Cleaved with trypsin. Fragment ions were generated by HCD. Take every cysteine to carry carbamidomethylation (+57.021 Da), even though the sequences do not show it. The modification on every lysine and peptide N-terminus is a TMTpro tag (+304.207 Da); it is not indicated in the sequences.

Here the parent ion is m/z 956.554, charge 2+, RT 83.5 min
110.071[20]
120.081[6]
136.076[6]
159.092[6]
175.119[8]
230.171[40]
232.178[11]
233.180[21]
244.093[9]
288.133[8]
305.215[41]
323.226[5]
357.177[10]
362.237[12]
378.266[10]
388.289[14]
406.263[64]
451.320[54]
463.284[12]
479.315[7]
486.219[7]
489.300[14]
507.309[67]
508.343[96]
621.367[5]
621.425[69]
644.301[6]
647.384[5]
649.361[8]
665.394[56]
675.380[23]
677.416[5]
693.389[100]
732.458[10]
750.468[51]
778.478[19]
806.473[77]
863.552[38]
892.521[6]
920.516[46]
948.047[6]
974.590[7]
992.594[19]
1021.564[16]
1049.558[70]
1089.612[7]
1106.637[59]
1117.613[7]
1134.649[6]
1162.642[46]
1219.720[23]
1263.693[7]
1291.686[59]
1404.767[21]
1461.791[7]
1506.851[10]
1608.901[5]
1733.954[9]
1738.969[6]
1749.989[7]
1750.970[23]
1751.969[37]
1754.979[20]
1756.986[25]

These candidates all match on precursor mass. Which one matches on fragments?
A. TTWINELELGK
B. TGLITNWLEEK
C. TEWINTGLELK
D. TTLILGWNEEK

Answer: A

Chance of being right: 99%
Interpreted peaks: 693.389 b(3), 508.343 y(2), 806.473 b(4), 1049.558 b(6), 621.425 y(3), 507.309 b(2), 406.263 b(1), 1106.637 y(7), 1291.686 b(8), 665.394 a(3), 451.320 y(1), 750.468 y(4), 920.516 b(5), 1162.642 b(7), 305.215 intact tag, 863.552 y(5), 675.380 b(3)-18, 1219.720 y(8), 1404.767 b(9), 992.594 y(6), 778.478 a(4), 1021.564 a(6), 489.300 b(2)-18, 378.266 a(1), 732.458 y(4)-18, 1506.851 y(10), 357.177 int INE, 244.093 int NE, 288.133 int TW, 1461.791 b(10), 486.219 int NELE, 479.315 a(2), 1263.693 a(8), 974.590 y(6)-18, 1089.612 y(7)-17, 948.047 precursor-17(2+), 1134.649 a(7), 892.521 a(5), 159.092 immonium W